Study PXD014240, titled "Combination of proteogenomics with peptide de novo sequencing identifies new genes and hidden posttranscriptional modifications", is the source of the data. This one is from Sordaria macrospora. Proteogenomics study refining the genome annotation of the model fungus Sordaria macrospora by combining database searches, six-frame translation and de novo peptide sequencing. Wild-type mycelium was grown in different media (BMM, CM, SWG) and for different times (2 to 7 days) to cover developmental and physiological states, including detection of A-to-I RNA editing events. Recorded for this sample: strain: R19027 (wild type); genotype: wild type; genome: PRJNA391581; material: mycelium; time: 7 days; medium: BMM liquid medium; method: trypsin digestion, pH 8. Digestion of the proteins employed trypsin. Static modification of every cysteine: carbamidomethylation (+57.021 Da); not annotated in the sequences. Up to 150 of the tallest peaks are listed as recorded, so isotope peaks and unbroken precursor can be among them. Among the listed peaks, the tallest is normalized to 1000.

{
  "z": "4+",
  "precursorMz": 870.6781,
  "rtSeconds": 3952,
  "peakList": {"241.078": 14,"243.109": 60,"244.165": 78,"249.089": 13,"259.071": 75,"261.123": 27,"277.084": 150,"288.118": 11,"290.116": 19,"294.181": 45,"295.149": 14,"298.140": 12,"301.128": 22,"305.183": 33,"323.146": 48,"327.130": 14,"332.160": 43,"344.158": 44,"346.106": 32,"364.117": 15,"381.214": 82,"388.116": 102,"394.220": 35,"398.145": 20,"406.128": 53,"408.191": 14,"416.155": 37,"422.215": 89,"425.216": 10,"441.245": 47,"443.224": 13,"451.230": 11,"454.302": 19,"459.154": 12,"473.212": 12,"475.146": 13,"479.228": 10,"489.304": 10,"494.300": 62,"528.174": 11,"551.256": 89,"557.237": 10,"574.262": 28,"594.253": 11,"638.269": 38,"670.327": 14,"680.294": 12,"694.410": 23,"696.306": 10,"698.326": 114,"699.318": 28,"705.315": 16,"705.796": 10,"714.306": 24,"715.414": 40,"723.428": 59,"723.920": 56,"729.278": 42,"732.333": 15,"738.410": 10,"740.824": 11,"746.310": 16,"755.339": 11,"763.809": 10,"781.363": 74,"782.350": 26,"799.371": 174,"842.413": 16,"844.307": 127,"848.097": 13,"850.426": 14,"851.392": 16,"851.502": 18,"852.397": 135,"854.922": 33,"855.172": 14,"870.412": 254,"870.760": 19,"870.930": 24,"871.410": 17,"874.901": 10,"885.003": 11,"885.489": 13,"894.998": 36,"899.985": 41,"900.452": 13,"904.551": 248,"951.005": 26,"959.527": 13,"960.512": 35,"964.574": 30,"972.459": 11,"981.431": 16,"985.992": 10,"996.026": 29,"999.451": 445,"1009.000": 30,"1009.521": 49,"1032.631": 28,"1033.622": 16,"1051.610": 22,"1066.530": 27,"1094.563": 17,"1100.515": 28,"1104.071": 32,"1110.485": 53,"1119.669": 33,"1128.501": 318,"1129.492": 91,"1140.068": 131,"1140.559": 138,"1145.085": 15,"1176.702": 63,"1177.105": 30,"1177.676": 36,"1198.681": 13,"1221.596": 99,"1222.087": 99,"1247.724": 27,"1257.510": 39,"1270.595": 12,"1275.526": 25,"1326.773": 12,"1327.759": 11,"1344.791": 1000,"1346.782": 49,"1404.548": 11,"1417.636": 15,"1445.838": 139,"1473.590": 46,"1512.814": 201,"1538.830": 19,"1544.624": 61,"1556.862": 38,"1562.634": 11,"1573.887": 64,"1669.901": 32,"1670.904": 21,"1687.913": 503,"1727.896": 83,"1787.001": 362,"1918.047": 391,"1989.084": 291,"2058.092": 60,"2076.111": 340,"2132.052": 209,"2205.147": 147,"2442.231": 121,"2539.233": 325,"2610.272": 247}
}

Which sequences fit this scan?
GGAHVEFTAEEM[Oxidation]ESAMVNQTPAGSKPLSILSFK
Assignment confidence: secure
Could also be: n/a

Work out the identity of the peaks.
243.109 internal NQ, 249.089 internal EM[Oxidation]-CO, 277.084 internal EM[Oxidation], 288.118 internal ESA, 290.116 internal SAM, 294.181 y2, 295.149 a4, 323.146 b4, 344.158 internal NQT, 346.106 internal M[Oxidation]ES-H2O, 364.117 internal M[Oxidation]ES, 381.214 y3, 388.116 internal EEM[Oxidation]-H2O, 394.220 a5, 406.128 internal EEM[Oxidation], 422.215 b5, 441.245 internal PAGSK, 443.224 internal VNQT, 494.300 y4, 551.256 b6, 638.269 b12 2+, 670.327 a7, 694.410 y6, 698.326 b7, 723.428 y14 2+, 746.310 b14 2+, 781.363 b8-H2O, 799.371 b8, 852.397 b9-H2O, 885.003 y17-H2O 2+, 885.489 y17-NH3 2+, 904.551 y8, 951.005 y18-NH3 2+, 959.527 y18 2+, 981.431 b10-H2O, 999.451 b10, 1032.631 y9, 1094.563 y21-NH3 2+, 1110.485 b11-H2O, 1119.669 y10, 1128.501 b11, 1176.702 y11, 1247.724 y12, 1257.510 b12-H2O, 1275.526 b12, 1326.773 y13-H2O, 1327.759 y13-NH3, 1344.791 y13, 1404.548 b13, 1445.838 y14, 1473.590 b14-H2O, 1544.624 b15-H2O, 1556.862 y15-NH3, 1562.634 b15, 1573.887 y15, 1669.901 y16-H2O, 1670.904 y16-H2O M+1, 1687.913 y16, 1787.001 y17, 1918.047 y18, 1989.084 y19, 2058.092 y20-H2O, 2076.111 y20, 2205.147 y21, 2610.272 y24

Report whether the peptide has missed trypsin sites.
None were missed.

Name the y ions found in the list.
y2, y3, y4, y6, y8, y9, y10, y11, y12, y13, y14, y15, y16, y17, y18, y19, y20, y21 and y24.

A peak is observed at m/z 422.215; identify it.
At m/z 422.215 the ion is b5, which denotes the first 5 residues (GGAHV), charge 1+.